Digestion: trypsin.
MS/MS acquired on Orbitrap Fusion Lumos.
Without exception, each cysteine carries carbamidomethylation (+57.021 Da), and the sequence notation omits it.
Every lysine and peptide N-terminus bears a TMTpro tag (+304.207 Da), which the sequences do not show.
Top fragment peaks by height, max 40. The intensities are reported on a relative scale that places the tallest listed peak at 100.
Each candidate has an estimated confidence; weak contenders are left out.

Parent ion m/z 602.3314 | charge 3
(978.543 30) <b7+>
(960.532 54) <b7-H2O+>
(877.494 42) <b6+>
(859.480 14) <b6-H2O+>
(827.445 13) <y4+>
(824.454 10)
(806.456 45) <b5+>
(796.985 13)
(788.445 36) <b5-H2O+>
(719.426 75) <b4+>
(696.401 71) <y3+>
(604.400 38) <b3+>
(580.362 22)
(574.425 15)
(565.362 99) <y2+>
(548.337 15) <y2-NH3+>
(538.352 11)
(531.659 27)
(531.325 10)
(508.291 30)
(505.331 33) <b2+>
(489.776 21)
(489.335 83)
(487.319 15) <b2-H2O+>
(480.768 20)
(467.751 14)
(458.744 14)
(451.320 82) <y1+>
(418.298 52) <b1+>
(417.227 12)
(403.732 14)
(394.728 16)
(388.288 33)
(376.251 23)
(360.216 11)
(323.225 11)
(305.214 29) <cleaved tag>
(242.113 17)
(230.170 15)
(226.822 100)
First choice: ISVDSATMMNK
How sure: high
Could also be: none found
Chemical formula: C64[13C]14H135N15[15N]4O24S2
Mass error: +0.2 ppm
Share of listed intensity explained: 58%
Cleavages seen: 10 of 10
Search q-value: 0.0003